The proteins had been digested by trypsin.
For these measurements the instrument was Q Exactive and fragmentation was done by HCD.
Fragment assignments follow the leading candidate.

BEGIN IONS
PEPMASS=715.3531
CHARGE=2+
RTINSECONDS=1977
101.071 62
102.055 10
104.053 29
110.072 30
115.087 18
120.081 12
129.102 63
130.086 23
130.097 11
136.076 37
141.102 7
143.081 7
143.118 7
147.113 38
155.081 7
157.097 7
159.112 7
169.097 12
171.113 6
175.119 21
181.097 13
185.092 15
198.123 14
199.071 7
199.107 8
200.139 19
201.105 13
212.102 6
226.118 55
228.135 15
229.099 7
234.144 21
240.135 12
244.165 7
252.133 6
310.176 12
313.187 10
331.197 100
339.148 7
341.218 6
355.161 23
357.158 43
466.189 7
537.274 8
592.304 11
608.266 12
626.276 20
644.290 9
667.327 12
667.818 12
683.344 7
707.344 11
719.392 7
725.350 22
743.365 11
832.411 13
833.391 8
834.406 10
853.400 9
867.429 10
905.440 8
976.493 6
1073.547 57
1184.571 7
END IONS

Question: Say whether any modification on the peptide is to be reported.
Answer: No.

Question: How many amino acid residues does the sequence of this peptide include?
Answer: A total of 14 residues.

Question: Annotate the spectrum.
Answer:
147.11	y1 +K
234.14	y2 +S
331.20	y3 +P
719.39	y7
976.49	y10 +AAD
1073.55	y11 +P
537.27	y11^2
229.10	b2 +MP
357.16	b3 +Q
129.10	y1-H2O
130.09	y1-NH3
313.19	y3-H2O
1184.57	y12-NH3
592.30	y12-H2O^2
339.15	b3-H2O
201.11	a2
240.14	int PAA
355.16	int PAAD
101.07	immonium Q
104.05	immonium M

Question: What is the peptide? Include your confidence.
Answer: MPQPAADSTTVPSK [99%]

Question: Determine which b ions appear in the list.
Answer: b2 and b3.

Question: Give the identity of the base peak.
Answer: Ion y3 is the peak at m/z 331.197: the last 3 residues (PSK), charge 1+.

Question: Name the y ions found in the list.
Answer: y1, y2, y3, y7, y10 and y11.

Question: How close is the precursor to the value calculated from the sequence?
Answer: The computed m/z is 715.3532; the error is therefore -0.2 ppm.